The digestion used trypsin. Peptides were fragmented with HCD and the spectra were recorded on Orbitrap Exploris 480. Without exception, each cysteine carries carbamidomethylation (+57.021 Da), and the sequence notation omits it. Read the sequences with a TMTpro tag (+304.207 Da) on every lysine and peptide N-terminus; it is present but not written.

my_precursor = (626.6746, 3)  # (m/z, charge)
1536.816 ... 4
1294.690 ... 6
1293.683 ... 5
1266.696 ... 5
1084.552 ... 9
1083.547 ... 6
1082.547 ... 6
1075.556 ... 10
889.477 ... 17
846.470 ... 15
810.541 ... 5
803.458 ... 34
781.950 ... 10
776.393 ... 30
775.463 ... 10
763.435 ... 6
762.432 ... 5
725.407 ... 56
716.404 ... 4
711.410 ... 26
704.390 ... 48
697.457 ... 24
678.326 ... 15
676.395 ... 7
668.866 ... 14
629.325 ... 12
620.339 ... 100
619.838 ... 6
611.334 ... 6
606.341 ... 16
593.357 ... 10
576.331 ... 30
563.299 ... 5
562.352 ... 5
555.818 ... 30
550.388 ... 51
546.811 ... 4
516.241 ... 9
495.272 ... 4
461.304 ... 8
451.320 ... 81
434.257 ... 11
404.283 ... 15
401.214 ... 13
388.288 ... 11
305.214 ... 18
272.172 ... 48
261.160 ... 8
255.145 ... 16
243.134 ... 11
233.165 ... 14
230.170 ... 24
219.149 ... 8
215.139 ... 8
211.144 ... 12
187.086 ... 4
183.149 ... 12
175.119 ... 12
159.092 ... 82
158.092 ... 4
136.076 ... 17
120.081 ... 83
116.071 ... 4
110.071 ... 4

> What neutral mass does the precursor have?
The neutral mass is 1877.002 Da, from (m/z − 1.00728) × 3.

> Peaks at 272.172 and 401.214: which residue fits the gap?
The difference is 129.042, which corresponds to glutamate (E), residue mass 129.043.

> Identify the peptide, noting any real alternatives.
VGDQVWLFIDEPR
Confidence: almost certain

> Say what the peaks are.
immonium F 120.081
y1-17 158.092
immonium W 159.092
y1 175.119
y2-17 255.145
y2 272.172
cleaved tag 305.214
y3 401.214
b1 404.283
b2 461.304
y4 516.241
b3 576.331
y5 629.325
a4 676.395
b4 704.390
a5 775.463
y6 776.393
b5 803.458
y7 889.477
y8 1075.556

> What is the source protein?
Alanine--tRNA ligase, cytoplasmic (AARS1, P49588), residues 585 to 597.